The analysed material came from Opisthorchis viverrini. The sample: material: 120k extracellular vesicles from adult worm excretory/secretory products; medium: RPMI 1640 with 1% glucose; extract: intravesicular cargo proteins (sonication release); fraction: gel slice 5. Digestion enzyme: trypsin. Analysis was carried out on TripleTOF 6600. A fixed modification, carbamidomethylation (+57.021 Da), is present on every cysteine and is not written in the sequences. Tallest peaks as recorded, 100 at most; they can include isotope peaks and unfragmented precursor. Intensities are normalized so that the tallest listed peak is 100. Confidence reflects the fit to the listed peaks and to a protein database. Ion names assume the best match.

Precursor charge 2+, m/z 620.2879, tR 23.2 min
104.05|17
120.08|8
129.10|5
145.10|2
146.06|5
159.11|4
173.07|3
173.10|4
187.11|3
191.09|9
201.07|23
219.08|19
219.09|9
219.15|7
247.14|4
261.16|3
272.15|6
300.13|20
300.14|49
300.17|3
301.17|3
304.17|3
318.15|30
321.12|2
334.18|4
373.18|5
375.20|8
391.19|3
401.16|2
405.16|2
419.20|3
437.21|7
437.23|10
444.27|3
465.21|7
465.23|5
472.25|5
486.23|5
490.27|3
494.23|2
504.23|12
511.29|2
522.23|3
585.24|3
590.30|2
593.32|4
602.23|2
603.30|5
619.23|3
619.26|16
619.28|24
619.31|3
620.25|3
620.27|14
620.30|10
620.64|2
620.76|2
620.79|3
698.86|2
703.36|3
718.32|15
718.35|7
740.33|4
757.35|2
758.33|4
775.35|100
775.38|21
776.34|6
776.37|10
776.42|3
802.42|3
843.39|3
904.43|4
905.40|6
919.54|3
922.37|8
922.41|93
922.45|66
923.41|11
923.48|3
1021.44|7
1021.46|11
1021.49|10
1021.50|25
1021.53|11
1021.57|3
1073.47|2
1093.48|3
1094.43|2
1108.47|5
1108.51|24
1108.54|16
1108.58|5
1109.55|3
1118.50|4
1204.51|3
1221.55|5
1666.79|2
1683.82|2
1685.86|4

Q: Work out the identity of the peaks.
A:
imm. M	104.05
imm. F	120.08
y1-H2O	129.10
int. SV-CO	159.11
int. SV	187.11
a2	191.09
b2-H2O	201.07
b2	219.08
int. VF-CO	219.15
int. VF	247.14
y2	261.16
b3-H2O	300.14
b3	318.15
int. SVF	334.18
y3	375.20
int. SVFG	391.19
int. GVDE	401.16
b4	465.21
y4-H2O	486.23
y4	504.23
b5	522.23
y5-NH3	602.23
b6-H2O	603.30
parent^2+	620.27
parent^2+ isotope	620.76
y6	718.32
y7-H2O	757.35
y7-NH3	758.33
y7	775.35
y7 isotope	776.37
y8-H2O	904.43
y8-NH3	905.40
y8	922.41
y8 isotope	923.41
y9	1021.49
b10	1093.48
y10	1108.54
y10 isotope	1109.55

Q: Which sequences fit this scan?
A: MSVFGVDENNK (99%)